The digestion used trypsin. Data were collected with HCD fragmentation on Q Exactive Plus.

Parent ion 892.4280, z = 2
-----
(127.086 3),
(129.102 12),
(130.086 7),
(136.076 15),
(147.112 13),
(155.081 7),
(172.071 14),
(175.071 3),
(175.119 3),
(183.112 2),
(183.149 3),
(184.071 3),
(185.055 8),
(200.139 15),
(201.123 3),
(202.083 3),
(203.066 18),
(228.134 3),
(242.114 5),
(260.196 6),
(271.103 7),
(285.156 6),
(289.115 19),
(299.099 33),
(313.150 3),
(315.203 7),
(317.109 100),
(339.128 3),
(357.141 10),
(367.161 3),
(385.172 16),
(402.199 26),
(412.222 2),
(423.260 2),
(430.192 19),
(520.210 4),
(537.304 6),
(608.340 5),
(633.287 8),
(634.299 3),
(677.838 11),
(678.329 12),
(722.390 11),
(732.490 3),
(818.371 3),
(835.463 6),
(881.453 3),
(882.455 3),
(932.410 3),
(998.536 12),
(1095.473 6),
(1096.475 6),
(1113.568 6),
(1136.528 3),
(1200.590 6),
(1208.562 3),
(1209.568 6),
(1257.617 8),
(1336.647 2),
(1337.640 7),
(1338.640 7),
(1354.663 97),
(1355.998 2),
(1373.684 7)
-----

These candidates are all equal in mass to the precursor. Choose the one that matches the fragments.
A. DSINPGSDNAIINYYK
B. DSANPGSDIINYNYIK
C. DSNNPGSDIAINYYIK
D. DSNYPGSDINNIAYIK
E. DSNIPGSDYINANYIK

Best fit: E
b and y ions matched to peaks: 9 for A, 5 for B, 5 for C, 6 for D and 16 for E.

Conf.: very high
Peaks accounted for: b3 (317.11), y12 (1354.66), b3-18 (299.10), a4 (402.20), b4 (430.19), a3 (289.12), b2 (203.07), internal NI-28 (200.14), imm. Y (136.08), y1 (147.11), y1-18 (129.10), y8 (998.54), y6 (722.39), y12(2+) (677.84), internal PGSD (357.14), y11 (1257.62), b2-18 (185.06), internal PGSDYI (633.29), y12-17+i (1338.64), y12-17 (1337.64), internal PG (155.08), y1-17 (130.09), y9 (1113.57), y2 (260.20), y10 (1200.59), y4 (537.30), y7 (835.46), internal PGS (242.11), y5 (608.34), a2 (175.07), internal NI (228.13), internal SN (202.08), internal SN-18 (184.07), internal PG-28 (127.09), internal SNIP (412.22), y12-18 (1336.65), y3 (423.26)